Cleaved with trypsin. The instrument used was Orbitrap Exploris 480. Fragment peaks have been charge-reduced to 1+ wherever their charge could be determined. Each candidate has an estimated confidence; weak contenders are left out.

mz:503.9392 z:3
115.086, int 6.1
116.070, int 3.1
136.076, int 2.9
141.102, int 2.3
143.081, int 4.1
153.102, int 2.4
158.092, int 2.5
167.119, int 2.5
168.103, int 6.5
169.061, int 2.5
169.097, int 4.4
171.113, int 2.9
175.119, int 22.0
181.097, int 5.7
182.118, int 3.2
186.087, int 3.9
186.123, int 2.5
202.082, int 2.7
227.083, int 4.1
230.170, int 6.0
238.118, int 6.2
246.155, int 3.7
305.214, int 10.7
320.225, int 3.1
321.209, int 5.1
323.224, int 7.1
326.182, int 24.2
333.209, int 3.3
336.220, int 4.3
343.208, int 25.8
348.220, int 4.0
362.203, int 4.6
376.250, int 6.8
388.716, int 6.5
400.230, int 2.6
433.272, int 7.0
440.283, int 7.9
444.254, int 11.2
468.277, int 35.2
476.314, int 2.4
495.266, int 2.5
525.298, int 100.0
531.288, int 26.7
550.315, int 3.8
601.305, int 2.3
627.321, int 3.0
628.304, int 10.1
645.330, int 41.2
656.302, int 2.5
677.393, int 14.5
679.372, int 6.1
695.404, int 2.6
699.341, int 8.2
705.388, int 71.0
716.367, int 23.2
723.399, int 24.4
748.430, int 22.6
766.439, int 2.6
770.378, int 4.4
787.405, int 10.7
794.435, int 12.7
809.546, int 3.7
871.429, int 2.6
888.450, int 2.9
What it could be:
#1 (+304.21)-YGPTAANSTPAR	very high
Modifications: a TMTpro tag on the N-terminus
Elemental formula: C59[13C]7H105N17[15N]2O21
Precursor mass error: +3.3 ppm
Matched intensity: 76%
Measured neutral mass: 1508.796 Da
Order taken from the database: none
Marked peaks: 115.09 = AA-CO internal, 136.08 = Imm-Y, 141.10 = PA-CO internal, 143.08 = AA internal, 158.09 = y(1)-NH3+, 169.10 = PA internal, 175.12 = y(1)+, 186.09 = AN internal, 202.08 = NS internal, 246.16 = y(2)+, 305.21 = whole tag, 326.18 = y(3)-NH3+, 343.21 = y(3)+, 440.28 = a(1)+, 444.25 = y(4)+, 468.28 = b(1)+, 525.30 = b(2)+, 531.29 = y(5)+, 627.32 = y(6)-H2O+, 628.30 = y(6)-NH3+, 645.33 = y(6)+, 695.40 = a(4)+, 699.34 = y(7)-NH3+, 705.39 = b(4)-H2O+, 716.37 = y(7)+, 723.40 = b(4)+, 766.44 = a(5)+, 770.38 = y(8)-NH3+, 787.41 = y(8)+, 794.44 = b(5)+, 871.43 = y(9)-NH3+, 888.45 = y(9)+